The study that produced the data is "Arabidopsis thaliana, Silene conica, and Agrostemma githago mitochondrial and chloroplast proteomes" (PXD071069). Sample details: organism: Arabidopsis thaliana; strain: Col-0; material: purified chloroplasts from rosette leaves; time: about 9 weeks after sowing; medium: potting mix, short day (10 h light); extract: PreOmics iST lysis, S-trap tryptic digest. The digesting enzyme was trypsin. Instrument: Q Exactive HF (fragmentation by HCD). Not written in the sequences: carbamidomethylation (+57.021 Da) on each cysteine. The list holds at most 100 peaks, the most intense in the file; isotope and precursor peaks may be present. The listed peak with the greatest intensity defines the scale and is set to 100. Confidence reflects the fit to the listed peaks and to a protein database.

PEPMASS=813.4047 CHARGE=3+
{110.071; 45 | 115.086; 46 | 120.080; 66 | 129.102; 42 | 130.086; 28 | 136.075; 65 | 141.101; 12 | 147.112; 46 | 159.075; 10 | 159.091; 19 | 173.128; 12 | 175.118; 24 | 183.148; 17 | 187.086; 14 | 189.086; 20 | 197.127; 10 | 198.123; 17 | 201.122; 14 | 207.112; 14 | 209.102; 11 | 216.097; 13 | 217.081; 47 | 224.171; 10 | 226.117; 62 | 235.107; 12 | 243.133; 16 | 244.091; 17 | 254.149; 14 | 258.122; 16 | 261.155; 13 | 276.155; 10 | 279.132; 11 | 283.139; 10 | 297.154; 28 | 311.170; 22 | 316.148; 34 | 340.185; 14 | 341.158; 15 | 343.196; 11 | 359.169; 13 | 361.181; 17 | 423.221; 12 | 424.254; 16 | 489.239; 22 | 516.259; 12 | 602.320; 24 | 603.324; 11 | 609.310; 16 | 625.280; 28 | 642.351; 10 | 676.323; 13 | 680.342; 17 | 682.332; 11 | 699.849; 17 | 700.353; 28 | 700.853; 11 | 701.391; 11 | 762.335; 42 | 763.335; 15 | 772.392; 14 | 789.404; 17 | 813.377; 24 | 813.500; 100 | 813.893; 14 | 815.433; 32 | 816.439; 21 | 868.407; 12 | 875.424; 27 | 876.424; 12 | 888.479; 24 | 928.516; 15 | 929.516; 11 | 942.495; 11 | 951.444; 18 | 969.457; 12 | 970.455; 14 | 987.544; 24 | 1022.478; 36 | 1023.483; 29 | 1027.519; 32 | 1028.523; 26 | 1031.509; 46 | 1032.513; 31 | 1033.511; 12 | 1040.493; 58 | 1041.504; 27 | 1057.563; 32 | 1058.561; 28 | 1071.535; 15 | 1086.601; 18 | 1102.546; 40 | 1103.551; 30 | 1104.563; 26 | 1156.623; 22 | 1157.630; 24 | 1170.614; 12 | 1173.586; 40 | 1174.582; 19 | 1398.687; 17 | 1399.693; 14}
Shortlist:
* AWTIHAGMTAPQAAGVIHSDFEK: 99%
Modified residues: none
Chemical formula: C109H164N30O32S
Precursor mass error: +3.0 ppm
Intensity explained: 46%
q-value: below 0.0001
Order not fixed by the main ion series: A1-W2, I4-H5, G7-M8, P11-Q12, G15-V16, S19-D20
Peak identities:
110.071,imm(H)
120.080,imm(F)
129.102,y1-18
130.086,y1-17
147.112,y1
159.091,imm(W)
258.122,b2
276.155,y2
297.154,int. APQ
341.158,b3-18
359.169,b3
423.221,y3
516.259,y9^2+
609.310,b5
625.280,y5
680.342,b6
699.849,y13^2+
700.353,y13^2+ isotope
700.853,y13^2+ 2nd isotope
762.335,y6
763.335,y6 isotope
868.407,b8
875.424,y7
876.424,y7 isotope
951.444,b9-18
969.457,b9
970.455,b9 isotope
1022.478,b10-18
1023.483,b10-18 isotope
1031.509,y9
1032.513,y9 isotope
1033.511,y9 2nd isotope
1040.493,b10
1041.504,b10 isotope
1102.546,y10
1103.551,y10 isotope
1104.563,y10 2nd isotope
1173.586,y11
1174.582,y11 isotope
1398.687,y13
1399.693,y13 isotope